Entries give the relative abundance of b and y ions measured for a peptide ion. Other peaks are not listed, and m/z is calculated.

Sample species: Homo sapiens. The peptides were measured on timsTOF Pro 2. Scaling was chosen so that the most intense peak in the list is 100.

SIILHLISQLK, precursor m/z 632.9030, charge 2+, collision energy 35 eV
201.123[15%] <b2>
314.207[71%] <b3>
388.255[82%] <y3>
475.287[100%] <y4>
564.350[11%] <b5>
588.372[66%] <y5>
677.434[24%] <b6>
701.456[34%] <y6>
790.519[66%] <b7>
838.515[76%] <y7>
877.551[11%] <b8>
951.599[25%] <y8>
1064.683[72%] <y9>

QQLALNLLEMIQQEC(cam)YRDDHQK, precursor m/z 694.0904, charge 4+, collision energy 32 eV
257.124[44%] <b2>
275.171[24%] <y2>
370.208[24%] <b3>
399.696[78%] <y6++>
412.230[22%] <y3>
441.246[36%] <b4>
527.257[100%] <y4>
554.330[69%] <b5>
625.765[14%] <y9++>
642.284[11%] <y5>
668.373[79%] <b6>
689.794[47%] <y10++>
753.823[35%] <y11++>
781.457[27%] <b7>
810.365[38%] <y12++>
875.885[42%] <y13++>
940.407[50%] <y14++>
996.949[79%] <y15++>
1023.583[24%] <b9>

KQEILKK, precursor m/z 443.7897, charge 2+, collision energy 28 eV
275.208[37%] <y2>
386.203[38%] <b3>
388.292[60%] <y3>
499.287[11%] <b4>
501.376[100%] <y4>
612.372[76%] <b5>
630.419[59%] <y5>
740.466[13%] <b6>
758.477[24%] <y6>

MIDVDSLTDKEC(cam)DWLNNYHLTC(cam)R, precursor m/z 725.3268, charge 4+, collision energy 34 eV
245.132[22%] <b2>
335.150[38%] <y2>
343.674[100%] <y5++>
360.159[81%] <b3>
436.197[63%] <y3>
459.227[20%] <b4>
482.227[42%] <y7++>
539.248[25%] <y8++>
549.281[82%] <y4>
574.254[9%] <b5>
595.790[68%] <y9++>
624.295[25%] <b11++>
686.340[47%] <y5>
688.830[37%] <y10++>
849.404[58%] <y6>
875.418[10%] <b8>
890.880[89%] <y13++>
954.928[42%] <y14++>
963.447[25%] <y7>
1012.441[22%] <y15++>
1062.965[62%] <y16++>
1077.489[45%] <y8>
1163.023[22%] <y18++>
1190.573[10%] <y9>
1220.536[44%] <y19++>
1491.680[10%] <y11>

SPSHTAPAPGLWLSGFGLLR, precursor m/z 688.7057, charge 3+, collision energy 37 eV
175.119[27%] <y1>
423.709[15%] <b9++>
452.220[18%] <b10++>
458.309[41%] <y4>
508.762[7%] <b11++>
510.231[20%] <b5>
581.268[94%] <b6>
601.801[16%] <b12++>
605.377[24%] <y5>
658.380[27%] <y12++>
662.398[91%] <y6>
678.321[23%] <b7>
749.358[37%] <b8>
749.430[100%] <y7>
862.515[51%] <y8>
903.432[57%] <b10>
1016.516[38%] <b11>
1048.594[21%] <y9>
1202.595[7%] <b12>
1218.699[16%] <y11>
1315.752[6%] <y12>

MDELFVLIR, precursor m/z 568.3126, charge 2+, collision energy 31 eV
376.117[61%] <b3>
401.287[43%] <y3>
489.201[39%] <b4>
500.355[49%] <y4>
647.424[100%] <y5>
760.508[69%] <y6>
889.551[25%] <y7>
1004.578[96%] <y8>

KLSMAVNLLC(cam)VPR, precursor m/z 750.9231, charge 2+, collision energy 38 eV
272.172[24%] <y2>
329.218[20%] <b3>
371.240[70%] <y3>
460.259[20%] <b4>
531.271[100%] <y4>
531.296[59%] <b5>
630.364[74%] <b6>
644.355[92%] <y5>
744.407[31%] <b7>
757.439[40%] <y6>
857.491[42%] <b8>
871.482[46%] <y7>
970.550[82%] <y8>
970.575[10%] <b9>
1041.587[52%] <y9>
1130.606[11%] <b10>
1172.628[10%] <y10>
1229.674[34%] <b11>
1259.660[64%] <y11>
1372.744[52%] <y12>

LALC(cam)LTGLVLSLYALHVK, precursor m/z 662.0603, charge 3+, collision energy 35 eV
383.240[80%] <y3>
458.243[34%] <b4>
496.324[59%] <y4>
567.361[53%] <y5>
672.375[33%] <b6>
729.396[100%] <b7>
730.425[46%] <y6>
763.969[45%] <y14++>
842.480[35%] <b8>
843.509[12%] <y7>
930.541[41%] <y8>
941.549[31%] <b9>
1043.625[41%] <y9>
1142.693[26%] <y10>
1312.799[13%] <y12>
1413.846[14%] <y13>

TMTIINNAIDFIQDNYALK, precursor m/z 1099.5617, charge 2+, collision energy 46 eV
233.095[83%] <b2>
447.227[29%] <b4>
494.297[100%] <y4>
560.311[32%] <b5>
723.367[29%] <y6>
788.397[38%] <b7>
851.426[35%] <y7>
859.434[89%] <b8>
964.510[56%] <y8>
972.518[40%] <b9>
1111.578[53%] <y9>
1226.605[47%] <y10>
1234.614[17%] <b11>
1339.689[17%] <y11>
1410.726[14%] <y12>
1638.812[60%] <y14>

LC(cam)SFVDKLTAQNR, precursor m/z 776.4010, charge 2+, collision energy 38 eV
274.122[45%] <b2>
289.162[22%] <y2>
361.154[41%] <b3>
417.220[19%] <y3>
488.258[48%] <y4>
508.222[11%] <b4>
589.305[100%] <y5>
607.291[44%] <b5>
702.389[24%] <y6>
830.484[10%] <y7>
945.511[56%] <y8>
963.497[19%] <b8>
1044.580[22%] <y9>
1191.648[24%] <y10>
1278.680[48%] <y11>